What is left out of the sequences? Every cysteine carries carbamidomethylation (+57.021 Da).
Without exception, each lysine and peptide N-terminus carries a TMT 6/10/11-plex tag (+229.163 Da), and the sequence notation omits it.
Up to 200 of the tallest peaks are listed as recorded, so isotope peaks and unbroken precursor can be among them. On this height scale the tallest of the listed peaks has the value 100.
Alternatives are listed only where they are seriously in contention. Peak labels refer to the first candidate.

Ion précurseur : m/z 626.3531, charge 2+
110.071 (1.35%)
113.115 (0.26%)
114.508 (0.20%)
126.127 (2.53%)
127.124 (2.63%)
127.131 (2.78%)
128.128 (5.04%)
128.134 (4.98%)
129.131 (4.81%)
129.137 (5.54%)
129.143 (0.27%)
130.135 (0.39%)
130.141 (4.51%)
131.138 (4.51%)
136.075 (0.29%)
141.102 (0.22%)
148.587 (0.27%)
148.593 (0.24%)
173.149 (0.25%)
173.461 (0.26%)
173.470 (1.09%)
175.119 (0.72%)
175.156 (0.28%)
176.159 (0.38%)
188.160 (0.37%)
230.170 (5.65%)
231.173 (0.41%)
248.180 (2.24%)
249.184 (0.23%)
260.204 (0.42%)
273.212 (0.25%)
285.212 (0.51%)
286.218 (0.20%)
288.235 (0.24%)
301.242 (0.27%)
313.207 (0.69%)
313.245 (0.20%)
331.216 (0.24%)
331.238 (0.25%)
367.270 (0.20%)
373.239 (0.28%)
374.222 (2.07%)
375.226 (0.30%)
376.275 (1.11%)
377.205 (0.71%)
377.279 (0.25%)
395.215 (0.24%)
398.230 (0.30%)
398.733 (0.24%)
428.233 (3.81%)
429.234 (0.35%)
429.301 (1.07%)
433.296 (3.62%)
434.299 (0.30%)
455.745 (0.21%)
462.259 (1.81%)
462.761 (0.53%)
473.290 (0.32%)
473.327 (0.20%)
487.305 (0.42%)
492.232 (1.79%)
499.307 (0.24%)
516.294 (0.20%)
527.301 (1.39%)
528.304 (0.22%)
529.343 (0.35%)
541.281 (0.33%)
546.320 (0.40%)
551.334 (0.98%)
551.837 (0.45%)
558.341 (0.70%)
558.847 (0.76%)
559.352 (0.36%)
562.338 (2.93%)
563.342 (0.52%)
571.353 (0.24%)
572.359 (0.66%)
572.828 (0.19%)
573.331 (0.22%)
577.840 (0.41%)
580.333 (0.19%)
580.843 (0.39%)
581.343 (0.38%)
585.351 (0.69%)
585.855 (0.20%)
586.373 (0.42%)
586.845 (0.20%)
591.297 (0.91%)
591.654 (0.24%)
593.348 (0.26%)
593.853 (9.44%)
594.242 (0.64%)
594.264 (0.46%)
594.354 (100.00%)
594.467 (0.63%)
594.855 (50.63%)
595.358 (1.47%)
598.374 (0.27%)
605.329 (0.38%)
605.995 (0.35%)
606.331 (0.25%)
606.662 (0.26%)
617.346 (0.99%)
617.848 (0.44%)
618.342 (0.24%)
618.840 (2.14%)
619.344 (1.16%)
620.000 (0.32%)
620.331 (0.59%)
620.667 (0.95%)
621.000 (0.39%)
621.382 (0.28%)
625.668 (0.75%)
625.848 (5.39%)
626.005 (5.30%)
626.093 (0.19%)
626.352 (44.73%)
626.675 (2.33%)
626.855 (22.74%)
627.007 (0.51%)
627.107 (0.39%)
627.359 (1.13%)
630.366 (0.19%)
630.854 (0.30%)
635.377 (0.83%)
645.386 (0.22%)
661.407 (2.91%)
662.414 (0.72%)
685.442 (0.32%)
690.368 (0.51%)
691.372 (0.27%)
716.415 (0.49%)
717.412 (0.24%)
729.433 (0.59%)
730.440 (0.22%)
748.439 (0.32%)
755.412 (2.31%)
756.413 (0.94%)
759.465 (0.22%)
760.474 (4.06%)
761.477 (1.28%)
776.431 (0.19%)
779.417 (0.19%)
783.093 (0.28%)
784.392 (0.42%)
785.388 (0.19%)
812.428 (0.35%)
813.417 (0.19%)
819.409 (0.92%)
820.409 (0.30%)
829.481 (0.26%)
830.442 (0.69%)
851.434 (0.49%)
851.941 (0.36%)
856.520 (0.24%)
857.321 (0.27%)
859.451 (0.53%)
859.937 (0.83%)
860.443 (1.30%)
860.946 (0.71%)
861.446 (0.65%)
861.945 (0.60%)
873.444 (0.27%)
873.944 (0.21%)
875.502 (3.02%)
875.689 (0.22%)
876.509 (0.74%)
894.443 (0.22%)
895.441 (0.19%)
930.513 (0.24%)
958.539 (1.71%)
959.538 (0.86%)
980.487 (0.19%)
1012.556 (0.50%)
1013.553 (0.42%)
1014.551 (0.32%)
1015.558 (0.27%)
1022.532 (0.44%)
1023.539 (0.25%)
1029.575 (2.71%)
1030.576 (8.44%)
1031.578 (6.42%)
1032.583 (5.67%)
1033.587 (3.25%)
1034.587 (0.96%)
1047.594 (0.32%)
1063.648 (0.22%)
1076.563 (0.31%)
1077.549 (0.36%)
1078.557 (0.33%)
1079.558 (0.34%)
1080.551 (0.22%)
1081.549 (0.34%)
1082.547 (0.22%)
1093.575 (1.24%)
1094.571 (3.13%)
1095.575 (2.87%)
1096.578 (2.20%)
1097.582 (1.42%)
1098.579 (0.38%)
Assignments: 126.127 is reporter ion, 127.124 is reporter ion, 127.131 is reporter ion, 128.128 is reporter ion, 128.134 is reporter ion, 129.131 is reporter ion, 129.137 is reporter ion, 129.143 is reporter ion, 130.135 is reporter ion, 130.141 is reporter ion, 131.138 is reporter ion, 230.170 is cleaved tag, 231.173 is cleaved tag 13C, 376.275 is y1, 377.205 is b1, 377.279 is y1 13C, 428.233 is b2-CH4SO, 429.234 is b2-CH4SO 13C, 433.296 is y2, 434.299 is y2 13C, 492.232 is b2, 527.301 is b3-CH4SO, 528.304 is b3-CH4SO 13C, 562.338 is y3, 563.342 is y3 13C, 591.297 is b3, 594.354 is p-CH4SO^2, 594.855 is p-CH4SO^2 13C, 595.358 is p-CH4SO^2 13C2, 617.346 is p-H2O^2, 617.848 is p-H2O^2 13C, 626.352 is p^2, 626.855 is p^2 13C, 627.359 is p^2 13C2, 661.407 is y4, 662.414 is y4 13C, 690.368 is b4, 691.372 is b4 13C, 755.412 is b5-CH4SO, 756.413 is b5-CH4SO 13C, 760.474 is y5, 761.477 is y5 13C, 812.428 is b6-CH4SO, 819.409 is b5, 820.409 is b5 13C, 875.502 is y6, 876.509 is y6 13C
Top hit: M[+15.9949]DVVEGK (very likely, 90%)
Theoretical neutral mass: 1250.6946 Da | Precursor mass error: -2.4 ppm | Matched intensity: 71% | From protein: Glutaredoxin-like protein (CTHT_0060080, G0SEX9) | Position in protein: 101-107 | Precursor neutral mass: 1250.692 Da

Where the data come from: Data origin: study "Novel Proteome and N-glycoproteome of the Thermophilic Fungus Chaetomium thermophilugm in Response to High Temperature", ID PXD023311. The sample was obtained from Thermochaetoides thermophila. The sample: strain: CGMCC 3.17990; material: mycelium; medium: CCM medium; time: 3 days growth; temperature: 30, 50 and 55 °C mixed in one TMT set; fraction: 7. Protein cleavage by trypsin. Fragmentation was carried out by HCD, with Q Exactive Plus as the instrument.